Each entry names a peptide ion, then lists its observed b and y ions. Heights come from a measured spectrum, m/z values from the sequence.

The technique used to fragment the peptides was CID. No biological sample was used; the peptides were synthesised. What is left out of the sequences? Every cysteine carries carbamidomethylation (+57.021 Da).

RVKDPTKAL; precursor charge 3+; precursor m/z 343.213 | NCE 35
128.592 / 0.001 (b2++)
132.102 / 0.019 (y1)
166.121 / 0.001 (y3++)
192.640 / 0.008 (b3++)
203.139 / 0.010 (y2)
250.153 / 1.000 (b4++)
256.177 / 0.056 (b2)
265.171 / 0.420 (y5++)
298.679 / 0.018 (b5++)
322.684 / 0.070 (y6++)
331.234 / 0.071 (y3)
349.203 / 0.004 (b6++)
384.272 / 0.097 (b3)
386.732 / 0.001 (y7++)
413.251 / 0.057 (b7++)
432.282 / 0.035 (y4)
436.266 / 0.002 (y8++)
448.769 / 0.080 (b8++)
499.299 / 0.167 (b4)
529.334 / 0.329 (y5)
596.352 / 0.001 (b5)
644.361 / 0.006 (y6)
697.399 / 0.001 (b6)
772.456 / 0.001 (y7)
825.494 / 0.001 (b7)

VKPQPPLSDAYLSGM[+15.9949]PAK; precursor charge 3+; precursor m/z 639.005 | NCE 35
218.150 / 0.010 (y2)
227.145 / 0.010 (b4++)
228.171 / 0.026 (b2)
260.133 / 0.003 (y5++)
315.203 / 0.120 (y3)
324.197 / 0.006 (b6++)
325.223 / 0.003 (b3)
360.191 / 0.053 (y7++)
424.255 / 0.005 (b8++)
441.723 / 0.060 (y8++)
453.282 / 0.032 (b4)
462.238 / 0.044 (y4)
477.242 / 0.027 (y9++)
481.769 / 0.035 (b9++)
517.287 / 0.150 (b10++)
519.260 / 0.512 (y5)
534.755 / 0.014 (y10++)
550.335 / 0.016 (b5)
578.271 / 0.022 (y11++)
598.819 / 0.307 (b11++)
606.292 / 1.000 (y6)
647.388 / 0.028 (b6)
655.361 / 0.234 (b12++)
698.877 / 0.198 (b13++)
719.376 / 0.488 (y7)
727.388 / 0.034 (b14++)
731.866 / 0.061 (y14++)
760.472 / 0.041 (b7)
795.895 / 0.006 (y15++)
800.906 / 0.288 (b15++)
844.422 / 0.215 (y16++)
847.504 / 0.028 (b8)
849.432 / 0.014 (b16++)
882.439 / 0.155 (y8)
884.951 / 0.180 (b17++)
908.469 / 0.002 (y17++)
953.476 / 0.016 (y9)
962.531 / 0.025 (b9)
1033.568 / 0.128 (b10)
1068.503 / 0.062 (y10)
1155.535 / 0.004 (y11)
1196.631 / 0.046 (b11)
1268.619 / 0.022 (y12)
1309.715 / 0.002 (b12)
1453.769 / 0.002 (b14)
1462.725 / 0.001 (y14)

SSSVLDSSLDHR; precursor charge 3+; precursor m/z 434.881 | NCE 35
175.071 / 0.137 (b2)
175.119 / 0.137 (y1)
214.106 / 0.003 (y3++)
262.103 / 0.008 (b3)
270.648 / 0.009 (y4++)
312.178 / 0.014 (y2)
314.164 / 0.013 (y5++)
357.680 / 0.118 (y6++)
361.172 / 0.039 (b4)
415.194 / 0.101 (y7++)
427.205 / 0.033 (y3)
474.256 / 0.007 (b5)
521.270 / 0.137 (y9++)
540.289 / 0.008 (y4)
564.762 / 1.000 (b11++)
564.786 / 1.000 (y10++)
589.283 / 0.009 (b6)
608.302 / 0.133 (y11++)
627.321 / 0.005 (y5)
676.315 / 0.001 (b7)
714.353 / 0.008 (y6)
763.347 / 0.001 (b8)
829.380 / 0.004 (y7)
942.464 / 0.001 (y8)
991.458 / 0.001 (b10)

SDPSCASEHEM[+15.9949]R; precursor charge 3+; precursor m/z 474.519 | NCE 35
175.119 / 0.025 (y1)
203.066 / 0.099 (b2)
294.632 / 0.001 (y4++)
300.119 / 0.001 (b3)
322.154 / 0.004 (y2)
359.153 / 0.001 (y5++)
387.151 / 0.002 (b4)
402.669 / 0.006 (y6++)
438.187 / 0.004 (y7++)
451.197 / 0.002 (y3)
518.203 / 0.011 (y8++)
547.182 / 0.001 (b5)
550.701 / 0.003 (b10++)
561.719 / 0.029 (y9++)
588.256 / 0.001 (y4)
610.245 / 1.000 (y10++)
618.219 / 0.001 (b6)
624.219 / 0.001 (b11++)
667.759 / 0.006 (y11++)
705.251 / 0.001 (b7)
717.298 / 0.001 (y5)
804.331 / 0.001 (y6)
875.368 / 0.001 (y7)

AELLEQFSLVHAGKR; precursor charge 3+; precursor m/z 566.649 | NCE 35
175.119 / 0.005 (y1)
201.087 / 0.091 (b2)
216.140 / 0.001 (y4++)
284.669 / 0.014 (y5++)
303.214 / 0.001 (y2)
314.171 / 0.115 (b3)
334.204 / 0.006 (y6++)
360.235 / 0.007 (y3)
390.746 / 0.034 (y7++)
427.255 / 0.054 (b4)
431.272 / 0.013 (y4)
434.262 / 0.044 (y8++)
507.796 / 0.044 (y9++)
556.298 / 0.011 (b5)
568.331 / 0.003 (y5)
571.825 / 0.048 (y10++)
634.338 / 0.003 (b11++)
636.346 / 0.386 (y11++)
667.400 / 0.011 (y6)
669.856 / 0.002 (b12++)
684.356 / 0.023 (b6)
692.888 / 0.521 (y12++)
698.367 / 0.002 (b13++)
749.430 / 1.000 (y13++)
762.414 / 0.005 (b14++)
780.484 / 0.003 (y7)
813.952 / 0.038 (y14++)
831.425 / 0.007 (b7)
867.516 / 0.006 (y8)
918.457 / 0.007 (b8)
1014.584 / 0.002 (y9)
1031.541 / 0.001 (b9)
1130.609 / 0.002 (b10)
1142.643 / 0.001 (y10)
1267.668 / 0.001 (b11)
1271.686 / 0.001 (y11)
1395.727 / 0.001 (b13)

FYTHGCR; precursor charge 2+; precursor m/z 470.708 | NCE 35
175.119 / 0.167 (y1)
265.119 / 0.155 (y4++)
275.126 / 0.056 (b4++)
311.139 / 0.234 (b2)
315.642 / 0.640 (y5++)
335.150 / 0.060 (y2)
392.171 / 0.488 (y3)
397.174 / 0.282 (y6++)
412.187 / 0.168 (b3)
529.230 / 0.391 (y4)
549.246 / 0.857 (b4)
606.267 / 0.055 (b5)
630.278 / 1.000 (y5)
766.298 / 0.084 (b6)
793.341 / 0.130 (y6)